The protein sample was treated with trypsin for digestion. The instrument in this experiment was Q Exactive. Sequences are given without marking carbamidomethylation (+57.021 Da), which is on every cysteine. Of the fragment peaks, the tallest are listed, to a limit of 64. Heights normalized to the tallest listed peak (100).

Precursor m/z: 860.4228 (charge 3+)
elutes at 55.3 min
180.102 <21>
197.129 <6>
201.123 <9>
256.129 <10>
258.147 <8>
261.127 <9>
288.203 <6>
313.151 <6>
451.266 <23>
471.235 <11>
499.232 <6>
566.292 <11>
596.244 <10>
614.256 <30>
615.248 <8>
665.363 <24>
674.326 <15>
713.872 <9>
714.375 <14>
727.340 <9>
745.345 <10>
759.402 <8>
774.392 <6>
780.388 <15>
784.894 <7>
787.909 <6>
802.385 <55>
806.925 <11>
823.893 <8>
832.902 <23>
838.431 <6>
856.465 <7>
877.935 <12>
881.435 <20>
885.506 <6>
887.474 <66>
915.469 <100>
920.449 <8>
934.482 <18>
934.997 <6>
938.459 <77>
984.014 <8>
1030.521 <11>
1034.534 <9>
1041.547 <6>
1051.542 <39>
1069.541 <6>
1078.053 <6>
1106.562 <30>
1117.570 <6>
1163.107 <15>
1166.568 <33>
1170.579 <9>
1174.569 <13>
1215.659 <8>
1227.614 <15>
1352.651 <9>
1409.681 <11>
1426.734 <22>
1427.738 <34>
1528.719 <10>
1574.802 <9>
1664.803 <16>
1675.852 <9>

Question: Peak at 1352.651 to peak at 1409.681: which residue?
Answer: The observed gap, 57.030, agrees with the residue mass of glycine (G), 57.021.

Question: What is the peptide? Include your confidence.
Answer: TRWTEQIPGTGWDLGTDVDYLR
Match probability: 99%

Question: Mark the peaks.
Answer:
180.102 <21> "unassigned"
197.129 <6> "unassigned"
201.123 <9> "unassigned"
256.129 <10> "internal-PGT"
258.147 <8> "unassigned"
261.127 <9> "unassigned"
288.203 <6> "y2"
313.151 <6> "internal-PGTG"
451.266 <23> "y3"
471.235 <11> "unassigned"
499.232 <6> "internal-PGTGW"
566.292 <11> "y4"
596.244 <10> "unassigned"
614.256 <30> "internal-PGTGWD"
615.248 <8> "unassigned"
665.363 <24> "y5"
674.326 <15> "b5"
713.872 <9> "unassigned"
714.375 <14> "unassigned"
727.340 <9> "unassigned"
745.345 <10> "unassigned"
759.402 <8> "unassigned"
774.392 <6> "a6"
780.388 <15> "y6"
784.894 <7> "unassigned"
787.909 <6> "unassigned"
802.385 <55> "b6"
806.925 <11> "unassigned"
823.893 <8> "y15-18^2"
832.902 <23> "y15^2"
838.431 <6> "unassigned"
856.465 <7> "unassigned"
877.935 <12> "unassigned"
881.435 <20> "y7"
885.506 <6> "unassigned"
887.474 <66> "a7"
915.469 <100> "b7"
920.449 <8> "y8-18"
934.482 <18> "unassigned"
934.997 <6> "unassigned"
938.459 <77> "y8"
984.014 <8> "unassigned"
1030.521 <11> "unassigned"
1034.534 <9> "unassigned"
1041.547 <6> "a9"
1051.542 <39> "y9"
1069.541 <6> "b9"
1078.053 <6> "unassigned"
1106.562 <30> "unassigned"
1117.570 <6> "unassigned"
1163.107 <15> "unassigned"
1166.568 <33> "y10"
1170.579 <9> "unassigned"
1174.569 <13> "unassigned"
1215.659 <8> "unassigned"
1227.614 <15> "b11"
1352.651 <9> "y11"
1409.681 <11> "y12"
1426.734 <22> "unassigned"
1427.738 <34> "unassigned"
1528.719 <10> "b13"
1574.802 <9> "unassigned"
1664.803 <16> "y15"
1675.852 <9> "unassigned"

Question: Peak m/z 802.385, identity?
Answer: The peak at m/z 802.385 is b6: the first 6 residues (TRWTEQ), charge 1+.